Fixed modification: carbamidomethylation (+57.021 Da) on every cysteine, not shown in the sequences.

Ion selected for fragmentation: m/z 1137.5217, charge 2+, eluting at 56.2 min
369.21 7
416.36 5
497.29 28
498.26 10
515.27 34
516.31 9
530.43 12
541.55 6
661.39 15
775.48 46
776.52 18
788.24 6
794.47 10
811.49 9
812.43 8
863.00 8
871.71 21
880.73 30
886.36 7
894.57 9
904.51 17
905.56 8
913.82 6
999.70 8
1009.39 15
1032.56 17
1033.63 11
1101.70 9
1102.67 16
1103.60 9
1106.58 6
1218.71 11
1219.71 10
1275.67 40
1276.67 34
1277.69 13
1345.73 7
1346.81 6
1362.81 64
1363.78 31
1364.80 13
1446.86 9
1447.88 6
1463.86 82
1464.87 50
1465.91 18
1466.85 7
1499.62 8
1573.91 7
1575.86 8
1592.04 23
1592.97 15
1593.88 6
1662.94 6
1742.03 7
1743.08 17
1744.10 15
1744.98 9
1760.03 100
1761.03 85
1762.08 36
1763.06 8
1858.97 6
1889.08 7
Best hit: CN[-17.0265]KEPAQTSGVSQENMNLQR
Probability: 0.90
Chemical formula: C90H148N30O35S2
Calculated mass: 2273.0165 Da
Precursor error: +5.4 ppm
Intensity explained: 78%
Measured neutral mass: 2273.029 Da
Order not shown by the fragments: C1-N2, A6-Q7, V11-S12, L18-R20
Assignments:
- y3, 416.36
- y4, 530.43
- y5, 661.39
- y6, 775.48
- y7, 904.51
- y8, 1032.56
- y10, 1218.71
- y11, 1275.67
- y12, 1362.81
- y13, 1463.86
- y15, 1662.94
- y16, 1760.03
- y16++, 880.73
- y17, 1889.08
- y18++, 1009.39
- b4, 515.27
- b7, 811.49
- b9, 999.70
- b14, 1499.62
- b17, 1858.97
- y7-H2O, 886.36
- y9-NH3, 1102.67
- y12-NH3, 1345.73
- y14-H2O, 1573.91
- y16-H2O, 1742.03
- y16-H2O++, 871.71
- b3-NH3, 369.21
- b4-H2O, 497.29
- b7-NH3, 794.47
- b8-H2O, 894.57
- b4 13C, 516.31
- y6 13C, 776.52
- y7 13C, 905.56
- y8 13C, 1033.63
- y9-NH3 13C, 1103.60
- y10 13C, 1219.71
- y11 13C, 1276.67
- y12-NH3 13C, 1346.81
- y12 13C, 1363.78
- y13 13C, 1464.87
- y16 13C, 1761.03

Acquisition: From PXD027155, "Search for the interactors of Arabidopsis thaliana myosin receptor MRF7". Source species: Arabidopsis thaliana. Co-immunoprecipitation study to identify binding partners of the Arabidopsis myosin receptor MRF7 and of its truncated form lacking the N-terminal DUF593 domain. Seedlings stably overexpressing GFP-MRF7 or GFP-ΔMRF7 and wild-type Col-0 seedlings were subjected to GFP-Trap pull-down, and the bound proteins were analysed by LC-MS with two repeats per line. The digestion used trypsin. Which instrument and fragmentation? LTQ Orbitrap Velos and CID. MS2 resolution: low (0.5 m/z tolerance).